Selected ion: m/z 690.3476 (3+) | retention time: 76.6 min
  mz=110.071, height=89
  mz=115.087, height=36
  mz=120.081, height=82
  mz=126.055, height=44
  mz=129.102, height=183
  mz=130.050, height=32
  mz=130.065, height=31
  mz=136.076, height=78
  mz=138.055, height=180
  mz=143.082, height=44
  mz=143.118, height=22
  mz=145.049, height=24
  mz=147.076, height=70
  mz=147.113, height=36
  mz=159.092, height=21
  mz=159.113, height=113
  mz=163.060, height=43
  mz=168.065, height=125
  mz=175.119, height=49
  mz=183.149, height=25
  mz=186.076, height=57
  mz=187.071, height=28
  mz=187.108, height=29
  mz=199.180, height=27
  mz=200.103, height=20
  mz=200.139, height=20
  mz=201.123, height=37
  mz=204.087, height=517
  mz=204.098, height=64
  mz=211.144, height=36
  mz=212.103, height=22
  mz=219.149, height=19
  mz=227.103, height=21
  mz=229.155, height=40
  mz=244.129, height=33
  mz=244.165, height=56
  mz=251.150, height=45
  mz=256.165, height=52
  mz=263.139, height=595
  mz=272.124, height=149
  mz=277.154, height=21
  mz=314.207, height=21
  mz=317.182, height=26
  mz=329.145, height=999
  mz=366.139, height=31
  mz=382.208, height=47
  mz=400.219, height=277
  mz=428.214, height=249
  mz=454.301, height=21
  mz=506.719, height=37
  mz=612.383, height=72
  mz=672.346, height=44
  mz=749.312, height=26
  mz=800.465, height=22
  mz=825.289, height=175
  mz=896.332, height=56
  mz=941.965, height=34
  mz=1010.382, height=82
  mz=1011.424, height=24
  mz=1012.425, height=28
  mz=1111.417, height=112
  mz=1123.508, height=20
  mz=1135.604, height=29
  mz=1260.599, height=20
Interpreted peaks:
175.12 y1
612.38 y5
800.47 y7
1260.60 y12
941.97 y17 2+
187.11 b2
159.11 a2
256.17 a3
110.07 imm. H
120.08 imm. F
ID: SVPLQHFC[Carbamidomethyl]GGDASTPIQVR (45%) or another sequence or form (55%)
Observed mass: 2068.021 Da

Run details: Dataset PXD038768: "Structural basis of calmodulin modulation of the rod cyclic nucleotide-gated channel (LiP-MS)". Sample: Bos taurus. Conditions of this sample: material: rod outer segment membranes. The sample was digested using trypsin. Tandem mass spectra were obtained on Orbitrap Exploris 480 by means of HCD fragmentation.